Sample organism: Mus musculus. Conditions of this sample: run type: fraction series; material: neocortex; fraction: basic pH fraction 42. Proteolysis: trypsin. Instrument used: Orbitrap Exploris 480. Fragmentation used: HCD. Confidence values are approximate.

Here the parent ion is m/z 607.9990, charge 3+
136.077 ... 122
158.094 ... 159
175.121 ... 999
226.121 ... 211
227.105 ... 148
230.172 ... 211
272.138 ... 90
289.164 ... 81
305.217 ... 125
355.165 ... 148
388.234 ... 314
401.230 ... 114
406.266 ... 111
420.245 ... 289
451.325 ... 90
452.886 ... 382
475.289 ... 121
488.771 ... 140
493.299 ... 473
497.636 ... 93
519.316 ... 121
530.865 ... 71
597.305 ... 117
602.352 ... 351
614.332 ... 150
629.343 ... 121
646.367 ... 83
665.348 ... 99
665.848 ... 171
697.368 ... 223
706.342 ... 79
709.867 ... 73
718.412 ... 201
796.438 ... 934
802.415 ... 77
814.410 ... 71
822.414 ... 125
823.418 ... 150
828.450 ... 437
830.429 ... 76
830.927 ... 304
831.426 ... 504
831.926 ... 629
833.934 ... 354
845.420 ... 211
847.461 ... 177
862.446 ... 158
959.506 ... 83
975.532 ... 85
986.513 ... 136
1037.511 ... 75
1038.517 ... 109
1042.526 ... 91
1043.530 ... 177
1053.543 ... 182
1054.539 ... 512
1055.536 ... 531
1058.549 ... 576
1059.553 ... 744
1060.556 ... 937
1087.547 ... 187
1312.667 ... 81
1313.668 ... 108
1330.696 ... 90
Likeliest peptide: (tmtpro)-TSPQELSEEVSRR (prob. 99%)
Bonds covered: 7 of 12 | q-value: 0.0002 | From protein: E3 ubiquitin-protein ligase NEDD4-like (Nedd4l, Q8CFI0) | Location: 331-343 | Organism: Mus musculus | Order not shown by the fragments: P3-Q4, S7-E8, E9-R12
Matched peaks: 175.121 y1, 493.299 b2, 845.420 y7-NH3, 718.412 b4, 1087.547 y9-NH3, 847.461 b5, 158.094 y1-NH3, 862.446 y7, 355.165 int PQE, 305.217 tag ion, 475.289 b2-H2O, 629.343 y5-NH3, 401.230 y3-NH3, 406.266 b1, 1313.668 y11-NH3 iso1, 665.348 y11(2+), 975.532 y8, 646.367 y5, 1312.667 y11-NH3, 830.429 b5-NH3